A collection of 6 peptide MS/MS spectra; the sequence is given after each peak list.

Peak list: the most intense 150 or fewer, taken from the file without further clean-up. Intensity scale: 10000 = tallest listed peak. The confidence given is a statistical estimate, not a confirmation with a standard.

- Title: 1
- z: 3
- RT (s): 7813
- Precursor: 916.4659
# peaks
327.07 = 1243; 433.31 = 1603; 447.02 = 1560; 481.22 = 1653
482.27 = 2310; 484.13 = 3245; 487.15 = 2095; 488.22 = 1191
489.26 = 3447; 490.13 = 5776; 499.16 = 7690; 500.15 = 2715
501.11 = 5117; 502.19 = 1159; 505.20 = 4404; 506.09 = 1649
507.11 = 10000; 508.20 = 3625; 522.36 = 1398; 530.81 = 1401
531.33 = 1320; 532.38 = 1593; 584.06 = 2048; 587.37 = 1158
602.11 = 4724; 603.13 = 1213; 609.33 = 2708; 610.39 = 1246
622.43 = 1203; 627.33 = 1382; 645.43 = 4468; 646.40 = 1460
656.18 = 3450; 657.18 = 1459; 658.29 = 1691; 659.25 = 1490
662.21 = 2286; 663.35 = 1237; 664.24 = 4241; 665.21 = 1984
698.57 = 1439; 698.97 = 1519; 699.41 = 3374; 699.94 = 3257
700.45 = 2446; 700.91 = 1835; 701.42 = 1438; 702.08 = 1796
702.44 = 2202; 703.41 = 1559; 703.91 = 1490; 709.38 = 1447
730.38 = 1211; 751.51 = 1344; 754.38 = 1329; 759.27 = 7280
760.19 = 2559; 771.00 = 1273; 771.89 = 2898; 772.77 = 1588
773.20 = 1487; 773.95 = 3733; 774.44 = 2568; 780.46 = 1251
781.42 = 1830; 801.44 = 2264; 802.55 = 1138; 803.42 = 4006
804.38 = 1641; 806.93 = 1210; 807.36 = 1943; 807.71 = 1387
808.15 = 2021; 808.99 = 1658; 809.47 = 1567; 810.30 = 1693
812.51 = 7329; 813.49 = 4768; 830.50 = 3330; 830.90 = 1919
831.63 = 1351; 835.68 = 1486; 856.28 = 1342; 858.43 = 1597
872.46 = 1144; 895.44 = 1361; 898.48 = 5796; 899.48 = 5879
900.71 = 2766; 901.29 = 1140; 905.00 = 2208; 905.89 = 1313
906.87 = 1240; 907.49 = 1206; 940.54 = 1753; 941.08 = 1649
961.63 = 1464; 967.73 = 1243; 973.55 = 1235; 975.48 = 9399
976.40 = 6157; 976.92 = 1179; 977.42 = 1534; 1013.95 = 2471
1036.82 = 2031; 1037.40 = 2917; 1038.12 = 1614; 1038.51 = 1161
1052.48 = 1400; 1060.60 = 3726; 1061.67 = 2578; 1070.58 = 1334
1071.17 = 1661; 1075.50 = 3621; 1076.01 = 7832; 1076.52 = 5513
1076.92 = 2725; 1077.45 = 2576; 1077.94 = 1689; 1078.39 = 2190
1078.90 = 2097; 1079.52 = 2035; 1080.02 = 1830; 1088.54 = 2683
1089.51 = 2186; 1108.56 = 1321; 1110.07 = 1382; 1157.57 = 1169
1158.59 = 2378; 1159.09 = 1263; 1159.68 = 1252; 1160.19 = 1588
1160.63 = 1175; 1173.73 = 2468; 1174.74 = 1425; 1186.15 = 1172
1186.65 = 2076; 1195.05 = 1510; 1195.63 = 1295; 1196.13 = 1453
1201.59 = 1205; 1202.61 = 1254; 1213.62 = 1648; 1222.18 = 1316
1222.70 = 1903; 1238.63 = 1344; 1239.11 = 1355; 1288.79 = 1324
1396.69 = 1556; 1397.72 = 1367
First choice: (itraq8)-QVLGQMVIDEELLGDGHSYSPR
Posterior probability: 99%
Explained peaks: 522.36 (y4); 609.33 (y5); 803.42 (y7); 975.48 (y9); 1088.54 (y10); 1201.59 (y11); 730.38 (y13++); 1108.56 (y20++); 433.31 (b1); 532.38 (b2); 645.43 (b3); 702.44 (b4); 961.63 (b6); 1060.60 (b7); 1173.73 (b8); 1288.79 (b9); 773.95 (b11++); 1238.63 (b20++); 812.51 (b5-H2O); 830.50 (b5 or b12++); 610.39 (y5 iso1); 646.40 (b3 iso1); 804.38 (y7 iso1); 813.49 (b5-H2O iso1); 976.40 (y9 iso1); 1061.67 (b7 iso1); 1089.51 (y10 iso1); 1174.74 (b8 iso1)

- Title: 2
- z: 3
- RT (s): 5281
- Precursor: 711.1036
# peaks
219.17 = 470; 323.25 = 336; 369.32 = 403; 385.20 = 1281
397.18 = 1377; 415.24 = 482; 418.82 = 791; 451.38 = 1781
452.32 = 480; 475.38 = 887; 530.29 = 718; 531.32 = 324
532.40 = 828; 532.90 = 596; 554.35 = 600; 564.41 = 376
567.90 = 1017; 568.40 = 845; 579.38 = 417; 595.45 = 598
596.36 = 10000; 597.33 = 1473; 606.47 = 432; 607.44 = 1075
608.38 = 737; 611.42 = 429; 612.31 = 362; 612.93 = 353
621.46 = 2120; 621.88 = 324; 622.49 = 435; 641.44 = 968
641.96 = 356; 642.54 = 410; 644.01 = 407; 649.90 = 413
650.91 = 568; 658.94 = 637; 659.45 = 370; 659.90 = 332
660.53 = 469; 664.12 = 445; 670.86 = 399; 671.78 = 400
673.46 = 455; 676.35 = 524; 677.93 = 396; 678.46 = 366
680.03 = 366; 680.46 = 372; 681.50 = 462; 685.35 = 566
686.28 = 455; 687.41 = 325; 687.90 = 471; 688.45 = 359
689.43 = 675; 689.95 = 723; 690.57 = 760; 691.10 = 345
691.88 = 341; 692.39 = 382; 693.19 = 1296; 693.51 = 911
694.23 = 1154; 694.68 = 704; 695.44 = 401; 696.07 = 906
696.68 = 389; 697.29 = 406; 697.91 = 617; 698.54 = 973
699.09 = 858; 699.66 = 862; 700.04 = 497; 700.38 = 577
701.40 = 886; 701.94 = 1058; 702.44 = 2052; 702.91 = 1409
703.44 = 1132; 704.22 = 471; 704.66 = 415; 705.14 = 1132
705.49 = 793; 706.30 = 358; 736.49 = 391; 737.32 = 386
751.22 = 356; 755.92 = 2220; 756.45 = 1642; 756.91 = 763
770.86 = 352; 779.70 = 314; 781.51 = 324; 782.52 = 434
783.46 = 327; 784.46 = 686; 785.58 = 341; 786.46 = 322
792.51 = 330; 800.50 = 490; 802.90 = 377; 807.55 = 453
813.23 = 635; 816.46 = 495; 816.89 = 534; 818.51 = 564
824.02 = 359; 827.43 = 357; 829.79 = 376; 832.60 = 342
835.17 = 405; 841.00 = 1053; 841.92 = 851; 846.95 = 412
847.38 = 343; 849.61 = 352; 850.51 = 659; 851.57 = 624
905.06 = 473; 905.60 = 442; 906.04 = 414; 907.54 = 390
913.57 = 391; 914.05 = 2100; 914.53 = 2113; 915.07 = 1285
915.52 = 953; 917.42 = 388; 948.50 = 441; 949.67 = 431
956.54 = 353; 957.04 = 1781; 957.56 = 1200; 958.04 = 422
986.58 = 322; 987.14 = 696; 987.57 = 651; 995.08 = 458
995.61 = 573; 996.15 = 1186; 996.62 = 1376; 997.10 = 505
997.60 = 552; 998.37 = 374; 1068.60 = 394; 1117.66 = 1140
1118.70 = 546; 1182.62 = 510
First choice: (itraq8)-K(itraq8)VINAFNDGLK(itraq8)
Posterior probability: 99%
Explained peaks: 451.38 (y1); 564.41 (y2); 621.46 (y3); 736.49 (y4); 850.51 (y5); 1068.60 (y7); 1182.62 (y8); 475.38 (b3++); 532.40 (b4++); 567.90 (b5++); 641.44 (b6++); 755.92 (b8++); 841.00 (b10++); 705.14 (p-H2O+++); 452.32 (y1 iso1)

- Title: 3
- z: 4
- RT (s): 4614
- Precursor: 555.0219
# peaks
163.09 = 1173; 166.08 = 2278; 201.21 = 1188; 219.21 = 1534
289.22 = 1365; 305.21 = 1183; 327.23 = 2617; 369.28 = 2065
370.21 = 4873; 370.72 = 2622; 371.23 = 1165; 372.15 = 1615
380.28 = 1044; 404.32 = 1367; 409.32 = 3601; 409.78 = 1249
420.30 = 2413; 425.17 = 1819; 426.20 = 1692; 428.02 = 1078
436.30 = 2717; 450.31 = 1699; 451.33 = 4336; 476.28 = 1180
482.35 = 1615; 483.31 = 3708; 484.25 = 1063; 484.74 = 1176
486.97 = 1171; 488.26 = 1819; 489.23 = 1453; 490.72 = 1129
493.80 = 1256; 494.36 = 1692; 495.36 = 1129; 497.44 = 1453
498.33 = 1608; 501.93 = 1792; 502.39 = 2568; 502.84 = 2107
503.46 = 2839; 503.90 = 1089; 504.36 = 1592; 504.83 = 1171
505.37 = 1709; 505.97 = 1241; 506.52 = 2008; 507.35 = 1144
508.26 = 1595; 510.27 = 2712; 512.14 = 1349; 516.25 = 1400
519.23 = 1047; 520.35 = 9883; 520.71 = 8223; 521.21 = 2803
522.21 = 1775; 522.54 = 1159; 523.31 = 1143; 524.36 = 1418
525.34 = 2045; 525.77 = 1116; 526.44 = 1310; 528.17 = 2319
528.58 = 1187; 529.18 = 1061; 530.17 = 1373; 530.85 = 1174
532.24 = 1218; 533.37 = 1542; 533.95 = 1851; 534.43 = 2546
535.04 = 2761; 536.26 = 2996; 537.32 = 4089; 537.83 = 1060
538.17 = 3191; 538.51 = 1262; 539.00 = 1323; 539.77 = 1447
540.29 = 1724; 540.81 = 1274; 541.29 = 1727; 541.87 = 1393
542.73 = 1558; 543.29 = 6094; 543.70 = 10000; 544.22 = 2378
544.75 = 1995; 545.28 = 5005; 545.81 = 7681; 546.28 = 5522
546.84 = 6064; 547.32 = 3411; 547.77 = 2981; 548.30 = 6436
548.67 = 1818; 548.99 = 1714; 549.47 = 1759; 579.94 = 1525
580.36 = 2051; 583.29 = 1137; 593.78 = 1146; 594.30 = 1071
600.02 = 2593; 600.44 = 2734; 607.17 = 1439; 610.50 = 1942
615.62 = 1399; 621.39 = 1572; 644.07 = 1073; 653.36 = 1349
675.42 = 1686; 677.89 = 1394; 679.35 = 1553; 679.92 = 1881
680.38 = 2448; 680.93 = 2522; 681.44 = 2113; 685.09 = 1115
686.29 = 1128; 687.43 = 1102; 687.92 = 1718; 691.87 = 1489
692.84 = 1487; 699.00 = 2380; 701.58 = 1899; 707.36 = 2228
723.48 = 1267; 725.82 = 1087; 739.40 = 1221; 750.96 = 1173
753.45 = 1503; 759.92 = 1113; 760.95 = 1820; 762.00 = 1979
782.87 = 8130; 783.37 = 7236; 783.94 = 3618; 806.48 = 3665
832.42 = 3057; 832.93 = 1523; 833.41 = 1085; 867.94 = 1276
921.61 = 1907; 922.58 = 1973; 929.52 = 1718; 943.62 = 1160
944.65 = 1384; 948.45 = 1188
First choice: (itraq8)-DSGGISDRDLEDVAGHGGR
Posterior probability: 95%
Explained peaks: 289.22 (y3); 483.31 (y5); 653.36 (y7); 505.97 (y10++); 699.00 (y13++); 420.30 (b1); 621.39 (b4); 782.87 (b12++); 832.42 (b13++); 484.25 (y5 iso1)

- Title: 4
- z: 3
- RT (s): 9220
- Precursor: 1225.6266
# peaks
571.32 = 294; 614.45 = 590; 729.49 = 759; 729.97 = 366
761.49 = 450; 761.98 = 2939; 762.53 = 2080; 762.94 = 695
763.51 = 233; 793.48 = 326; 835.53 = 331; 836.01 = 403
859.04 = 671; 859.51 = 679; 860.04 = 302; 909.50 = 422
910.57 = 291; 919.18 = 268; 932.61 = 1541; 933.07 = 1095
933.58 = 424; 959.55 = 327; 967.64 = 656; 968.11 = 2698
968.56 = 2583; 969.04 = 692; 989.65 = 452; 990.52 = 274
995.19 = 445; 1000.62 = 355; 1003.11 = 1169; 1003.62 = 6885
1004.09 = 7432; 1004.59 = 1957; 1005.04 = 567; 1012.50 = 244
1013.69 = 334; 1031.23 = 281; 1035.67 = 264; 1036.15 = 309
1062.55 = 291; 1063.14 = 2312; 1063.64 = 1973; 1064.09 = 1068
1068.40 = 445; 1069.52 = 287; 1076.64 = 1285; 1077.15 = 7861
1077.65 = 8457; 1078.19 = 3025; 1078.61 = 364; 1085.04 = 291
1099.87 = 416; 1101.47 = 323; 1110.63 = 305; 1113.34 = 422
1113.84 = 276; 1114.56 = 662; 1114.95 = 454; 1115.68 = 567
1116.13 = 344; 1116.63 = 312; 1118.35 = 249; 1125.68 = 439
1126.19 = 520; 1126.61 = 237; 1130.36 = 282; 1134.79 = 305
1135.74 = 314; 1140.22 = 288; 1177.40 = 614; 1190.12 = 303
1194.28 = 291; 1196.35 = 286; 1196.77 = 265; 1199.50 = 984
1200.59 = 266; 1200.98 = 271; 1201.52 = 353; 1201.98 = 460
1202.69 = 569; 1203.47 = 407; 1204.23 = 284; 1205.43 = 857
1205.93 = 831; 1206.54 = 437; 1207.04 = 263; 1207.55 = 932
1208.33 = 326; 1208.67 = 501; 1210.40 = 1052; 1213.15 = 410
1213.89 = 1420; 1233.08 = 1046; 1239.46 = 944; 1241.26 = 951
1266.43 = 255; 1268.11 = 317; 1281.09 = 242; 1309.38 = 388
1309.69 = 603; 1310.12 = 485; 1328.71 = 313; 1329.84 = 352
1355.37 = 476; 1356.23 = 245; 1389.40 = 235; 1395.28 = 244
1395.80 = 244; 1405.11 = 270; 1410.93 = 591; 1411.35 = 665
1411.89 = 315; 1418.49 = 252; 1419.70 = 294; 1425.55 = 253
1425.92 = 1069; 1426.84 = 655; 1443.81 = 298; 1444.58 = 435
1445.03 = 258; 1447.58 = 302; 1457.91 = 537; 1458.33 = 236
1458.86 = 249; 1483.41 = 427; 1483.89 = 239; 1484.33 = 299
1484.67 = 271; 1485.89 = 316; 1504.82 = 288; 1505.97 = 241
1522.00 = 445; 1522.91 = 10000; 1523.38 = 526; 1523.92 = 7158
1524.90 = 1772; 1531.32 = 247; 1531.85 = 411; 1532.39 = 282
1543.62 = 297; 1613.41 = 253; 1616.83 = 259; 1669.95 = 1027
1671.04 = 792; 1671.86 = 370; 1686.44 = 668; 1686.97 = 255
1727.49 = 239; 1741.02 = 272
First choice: (itraq8)-FSK(itraq8)EEIDQMFAAFPPDVTGNLDYK(itraq8)
Posterior probability: 99%
Explained peaks: 614.45 (y2); 1013.69 (y6); 1213.89 (y8); 1328.71 (y9); 1425.92 (y10); 1522.91 (y11); 761.98 (y11++); 1669.95 (y12); 1741.02 (y13); 1457.91 (b7); 932.61 (b10++); 968.11 (b11++); 1003.62 (b12++); 1077.15 (b13++); 1426.84 (y10 iso1); 1671.04 (y12 iso1)

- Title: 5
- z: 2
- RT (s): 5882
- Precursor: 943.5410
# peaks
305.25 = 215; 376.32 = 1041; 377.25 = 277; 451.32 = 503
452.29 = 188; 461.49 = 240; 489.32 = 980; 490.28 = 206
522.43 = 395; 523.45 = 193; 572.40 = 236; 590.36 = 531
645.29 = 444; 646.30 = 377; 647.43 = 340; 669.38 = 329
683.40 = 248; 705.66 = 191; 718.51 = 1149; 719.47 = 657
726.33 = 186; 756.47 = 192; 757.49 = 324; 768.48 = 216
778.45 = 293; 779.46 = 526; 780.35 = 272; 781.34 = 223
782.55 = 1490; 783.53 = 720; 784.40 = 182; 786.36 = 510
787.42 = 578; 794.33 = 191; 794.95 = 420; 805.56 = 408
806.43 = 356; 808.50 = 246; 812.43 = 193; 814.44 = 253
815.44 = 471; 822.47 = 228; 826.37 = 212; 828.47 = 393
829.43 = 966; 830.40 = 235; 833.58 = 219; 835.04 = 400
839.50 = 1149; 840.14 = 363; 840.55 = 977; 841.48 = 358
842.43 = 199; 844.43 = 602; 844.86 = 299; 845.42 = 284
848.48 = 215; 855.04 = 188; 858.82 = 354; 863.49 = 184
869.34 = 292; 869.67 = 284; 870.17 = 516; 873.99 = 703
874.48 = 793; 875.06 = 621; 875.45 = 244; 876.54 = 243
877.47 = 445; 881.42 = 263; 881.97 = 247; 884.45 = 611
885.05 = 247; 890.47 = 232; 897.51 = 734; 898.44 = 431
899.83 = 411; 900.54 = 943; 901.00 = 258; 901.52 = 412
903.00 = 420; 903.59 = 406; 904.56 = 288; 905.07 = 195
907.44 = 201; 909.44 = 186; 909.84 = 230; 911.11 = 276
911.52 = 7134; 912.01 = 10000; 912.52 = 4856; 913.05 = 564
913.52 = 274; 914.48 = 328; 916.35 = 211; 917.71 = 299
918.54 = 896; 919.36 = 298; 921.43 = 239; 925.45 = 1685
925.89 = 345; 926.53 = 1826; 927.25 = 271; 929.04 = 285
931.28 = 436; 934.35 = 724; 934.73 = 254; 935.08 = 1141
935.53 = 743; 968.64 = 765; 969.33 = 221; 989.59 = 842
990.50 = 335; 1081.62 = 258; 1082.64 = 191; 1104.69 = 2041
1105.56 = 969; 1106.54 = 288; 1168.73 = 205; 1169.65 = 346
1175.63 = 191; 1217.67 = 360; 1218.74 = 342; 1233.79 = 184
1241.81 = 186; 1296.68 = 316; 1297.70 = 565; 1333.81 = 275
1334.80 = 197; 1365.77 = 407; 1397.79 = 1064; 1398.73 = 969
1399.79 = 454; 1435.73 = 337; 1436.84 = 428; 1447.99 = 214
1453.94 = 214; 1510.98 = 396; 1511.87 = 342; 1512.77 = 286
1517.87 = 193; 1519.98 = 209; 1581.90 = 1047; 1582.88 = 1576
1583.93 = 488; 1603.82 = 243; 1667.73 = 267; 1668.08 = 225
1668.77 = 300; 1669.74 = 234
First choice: (itraq8)-AITGASLADIM(ox)AK(itraq8)
Posterior probability: 99%
Explained peaks: 451.32 (y1); 522.43 (y2); 669.38 (y3); 782.55 (y4); 897.51 (y5); 968.64 (y6); 1081.62 (y7); 1168.73 (y8); 1296.68 (y10); 1397.79 (y11); 1510.98 (y12); 376.32 (b1); 489.32 (b2); 590.36 (b3); 718.51 (b5); 805.56 (b6); 918.54 (b7); 989.59 (b8); 1104.69 (b9); 1217.67 (b10); 572.40 (b3-H2O); 900.54 (b7-H2O); 461.49 (a2); 377.25 (b1 iso1); 452.29 (y1 iso1); 490.28 (b2 iso1); 719.47 (b5 iso1); 783.53 (y4 iso1); 898.44 (y5 iso1); 919.36 (b7 iso1); 990.50 (b8 iso1); 1082.64 (y7 iso1); 1105.56 (b9 iso1); 1218.74 (b10 iso1); 1398.73 (y11 iso1); 1511.87 (y12 iso1)

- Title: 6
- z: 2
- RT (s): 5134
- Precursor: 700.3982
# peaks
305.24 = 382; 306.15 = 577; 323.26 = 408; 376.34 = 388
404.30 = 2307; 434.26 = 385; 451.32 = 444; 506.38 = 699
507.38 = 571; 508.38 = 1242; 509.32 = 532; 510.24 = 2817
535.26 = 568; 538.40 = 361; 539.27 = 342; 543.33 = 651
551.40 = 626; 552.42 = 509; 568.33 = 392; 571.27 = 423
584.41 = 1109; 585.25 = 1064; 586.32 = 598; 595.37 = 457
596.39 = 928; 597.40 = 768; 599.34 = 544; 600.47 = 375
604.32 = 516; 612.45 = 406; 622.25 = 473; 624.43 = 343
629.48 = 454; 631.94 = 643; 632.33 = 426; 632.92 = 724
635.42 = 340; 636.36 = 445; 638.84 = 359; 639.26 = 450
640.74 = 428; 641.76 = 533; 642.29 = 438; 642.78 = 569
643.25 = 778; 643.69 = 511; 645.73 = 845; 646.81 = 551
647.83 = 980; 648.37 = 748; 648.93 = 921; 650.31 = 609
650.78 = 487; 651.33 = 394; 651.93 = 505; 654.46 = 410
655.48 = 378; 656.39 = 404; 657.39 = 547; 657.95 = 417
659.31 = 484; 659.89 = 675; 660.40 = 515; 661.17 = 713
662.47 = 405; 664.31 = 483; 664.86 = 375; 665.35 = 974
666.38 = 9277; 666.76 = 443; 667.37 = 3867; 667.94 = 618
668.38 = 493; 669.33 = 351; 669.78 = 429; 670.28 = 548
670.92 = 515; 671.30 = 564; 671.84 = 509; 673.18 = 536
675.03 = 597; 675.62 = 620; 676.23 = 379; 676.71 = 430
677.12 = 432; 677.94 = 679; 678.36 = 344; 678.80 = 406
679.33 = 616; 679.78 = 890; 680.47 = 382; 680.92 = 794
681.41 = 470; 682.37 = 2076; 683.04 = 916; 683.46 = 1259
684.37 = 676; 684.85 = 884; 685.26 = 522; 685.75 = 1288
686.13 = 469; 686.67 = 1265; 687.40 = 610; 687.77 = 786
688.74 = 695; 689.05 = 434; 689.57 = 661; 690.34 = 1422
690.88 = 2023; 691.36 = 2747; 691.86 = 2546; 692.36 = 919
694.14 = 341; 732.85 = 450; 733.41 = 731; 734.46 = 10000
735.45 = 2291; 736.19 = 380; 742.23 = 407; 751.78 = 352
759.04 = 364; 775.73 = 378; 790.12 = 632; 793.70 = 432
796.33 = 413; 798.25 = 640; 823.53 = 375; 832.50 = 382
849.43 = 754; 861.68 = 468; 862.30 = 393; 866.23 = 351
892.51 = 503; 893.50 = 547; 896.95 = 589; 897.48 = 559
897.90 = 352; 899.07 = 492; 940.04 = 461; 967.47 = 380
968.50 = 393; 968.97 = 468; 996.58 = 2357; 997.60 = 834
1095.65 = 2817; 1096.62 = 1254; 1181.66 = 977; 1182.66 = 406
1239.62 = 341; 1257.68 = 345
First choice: (itraq8)-VFDPEGK(itraq8)
Posterior probability: 85%
Close rivals: something else (confidence 15%)
Explained peaks: 451.32 (y1); 508.38 (y2); 734.46 (y4); 996.58 (y6); 404.30 (b1); 551.40 (b2); 666.38 (b3); 892.51 (b5); 434.26 (y1-NH3); 832.50 (y5-NH3); 648.37 (b3-H2O); 376.34 (a1); 691.36 (p-H2O++); 509.32 (y2 iso1); 735.45 (y4 iso1); 997.60 (y6 iso1)

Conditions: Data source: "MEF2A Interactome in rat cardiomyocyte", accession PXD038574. Species sampled: Rattus norvegicus. Experimental condition: strain: Sprague Dawley; material: primary neonatal cardiomyocytes; treatment: anti-Flag immunoprecipitation; medium: DMEM/F12 with 10% fetal bovine serum; mixed conditions: 3 Flag-MEF2A transfected and 3 non-transfected control IPs. Enzyme: trypsin. Spectra were recorded on Orbitrap Fusion using CID fragmentation. Fragment tolerance: 0.5 m/z.